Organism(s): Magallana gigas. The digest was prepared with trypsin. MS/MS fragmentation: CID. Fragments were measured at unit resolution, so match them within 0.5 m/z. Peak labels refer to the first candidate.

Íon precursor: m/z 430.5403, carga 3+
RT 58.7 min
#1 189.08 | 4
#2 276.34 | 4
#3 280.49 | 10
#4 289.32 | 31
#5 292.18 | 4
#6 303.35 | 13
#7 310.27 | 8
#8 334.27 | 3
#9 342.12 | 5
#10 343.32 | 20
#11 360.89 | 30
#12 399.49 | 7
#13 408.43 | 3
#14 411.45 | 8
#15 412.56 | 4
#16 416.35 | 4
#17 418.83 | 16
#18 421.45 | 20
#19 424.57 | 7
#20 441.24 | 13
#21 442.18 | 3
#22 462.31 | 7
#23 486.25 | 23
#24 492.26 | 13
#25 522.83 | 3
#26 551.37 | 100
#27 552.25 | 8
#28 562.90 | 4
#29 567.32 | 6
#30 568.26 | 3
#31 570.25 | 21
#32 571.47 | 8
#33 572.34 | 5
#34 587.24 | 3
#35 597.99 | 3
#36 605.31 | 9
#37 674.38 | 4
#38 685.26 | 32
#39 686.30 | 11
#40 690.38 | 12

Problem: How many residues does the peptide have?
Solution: Number of residues: 10.

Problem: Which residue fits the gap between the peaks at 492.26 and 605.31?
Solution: The spacing comes out at 113.05. That corresponds to leucine or isoleucine (L/I), residue mass 113.08.

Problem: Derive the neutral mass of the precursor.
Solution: With 1.00728 as the proton mass, (m/z − 1.00728) × 3 = 1288.599 Da.

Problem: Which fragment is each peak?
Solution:
310.27 → y(2)+
441.24 → y(3)+
570.25 → y(4)+
685.26 → y(5)+
343.32 → y(5)++
492.26 → b(4)+
605.31 → b(5)+
303.35 → b(5)++
360.89 → b(6)++
292.18 → y(2)-H2O+
442.18 → y(3)+ M+1
686.30 → y(5)+ M+1

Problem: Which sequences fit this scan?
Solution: FKSEIDEMYK
Match confidence: secure, 99%
Runners-up: none

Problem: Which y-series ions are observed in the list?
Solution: y2, y3, y4 and y5.

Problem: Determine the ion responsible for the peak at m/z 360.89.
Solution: Peak m/z 360.89 -> b(6)++: the first 6 residues (FKSEID), charge 2+.